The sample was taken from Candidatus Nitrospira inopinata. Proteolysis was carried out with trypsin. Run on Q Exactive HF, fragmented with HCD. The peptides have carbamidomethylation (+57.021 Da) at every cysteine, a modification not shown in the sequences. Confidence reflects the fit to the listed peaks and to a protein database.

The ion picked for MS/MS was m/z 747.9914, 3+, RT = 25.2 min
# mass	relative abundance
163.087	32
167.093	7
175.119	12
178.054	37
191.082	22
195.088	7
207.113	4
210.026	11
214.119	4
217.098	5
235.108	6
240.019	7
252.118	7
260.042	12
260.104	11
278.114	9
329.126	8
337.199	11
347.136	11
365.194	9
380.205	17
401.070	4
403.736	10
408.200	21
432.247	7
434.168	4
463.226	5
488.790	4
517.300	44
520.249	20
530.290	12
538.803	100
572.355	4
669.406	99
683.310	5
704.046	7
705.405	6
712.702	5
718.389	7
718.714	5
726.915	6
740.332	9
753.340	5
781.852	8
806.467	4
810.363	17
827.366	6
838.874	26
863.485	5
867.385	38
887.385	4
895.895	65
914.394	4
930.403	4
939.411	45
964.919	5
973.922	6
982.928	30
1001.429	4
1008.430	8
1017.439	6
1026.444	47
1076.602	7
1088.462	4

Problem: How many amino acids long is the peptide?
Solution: The peptide is 25 residues long.

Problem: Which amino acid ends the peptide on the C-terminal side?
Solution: Arginine (R)

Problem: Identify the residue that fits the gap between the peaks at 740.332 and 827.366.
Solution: Delta = 87.034; match: serine (S) (residue mass 87.032).

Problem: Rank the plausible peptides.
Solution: (+43.01)-FSSSGGGGGGGRFSSSSGYGGGSSR
Chance of being right: 0.85
Alternative assignments: none of these, 0.15

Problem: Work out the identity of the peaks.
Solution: y21(2+) 895.895; y24(2+) 1026.444; y22(2+) 939.411; y20(2+) 867.385; a1 163.087; y23(2+) 982.928; y19(2+) 838.874; b1 191.082; y6 520.249; y18(2+) 810.363; y1 175.119; b3-H2O 347.136; b2-H2O 260.104; y8 740.332; b2 278.114; y17(2+) 781.852; y6-NH3(2+) 252.118; y9 827.366; internal FS 235.108; y23-H2O(2+) 973.922; y24-H2O(2+) 1017.439; internal FS-H2O 217.098; y7 683.310; y16(2+) 753.340; y5 463.226; y11 1001.429; b4-H2O 434.168; y21-NH3(2+) 887.385; y22-H2O(2+) 930.403; y10 914.394; internal FS-CO 207.113; y12 1088.462